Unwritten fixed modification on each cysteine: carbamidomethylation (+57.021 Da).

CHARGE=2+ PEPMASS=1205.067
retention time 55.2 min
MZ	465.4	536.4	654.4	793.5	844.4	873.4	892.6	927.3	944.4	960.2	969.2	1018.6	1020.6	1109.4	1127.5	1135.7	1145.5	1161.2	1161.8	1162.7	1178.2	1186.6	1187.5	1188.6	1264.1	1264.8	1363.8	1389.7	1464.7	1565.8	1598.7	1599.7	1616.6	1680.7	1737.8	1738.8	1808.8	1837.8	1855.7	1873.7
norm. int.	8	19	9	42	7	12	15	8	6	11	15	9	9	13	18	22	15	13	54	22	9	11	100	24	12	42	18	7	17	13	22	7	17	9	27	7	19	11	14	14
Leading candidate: EDEVQAGDTTVEDQVGTVASGPAK[Label:13C(6)]
Conf.: almost certain, 99%
Modified residues: a heavy SILAC label on K24
Elemental formula: C92[13C]6H159N27O43
Matched intensity: 60%
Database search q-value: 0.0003
Taxon: Mus musculus
Annotated peaks: 1264.8 y13+, 793.5 y9+, 1737.8 y18+, 1598.7 b15-H2O+, 1135.7 y12+, 1808.8 y19+, 536.4 y6+, 1363.8 y14+, 1127.5 b11-H2O+, 1616.6 b15+, 1464.7 y15+, 969.2 y20++, 892.6 y10+, 1145.5 b11+, 1855.7 b18-H2O+, 1873.7 b18+, 1565.8 y16+, 960.2 y20-H2O++, 1018.6 y21++ or a10+, 1020.6 y11+, 654.4 b6-H2O+, 1680.7 y17+, 465.4 y5+, 927.3 b9-H2O+, 844.4 b8+, 1738.8 y18+ iso1, 1389.7 b13+

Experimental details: Sample origin: Mus musculus. The sample: strain: TtT/GF; material: cultured cells; silac mix: vehicle (light) and TGFβ (heavy); fraction: fraction 1. The peptides result from digestion with trypsin. Mass spectrometer used: LTQ Orbitrap. The fragment scans are low resolution (about ±0.5 m/z).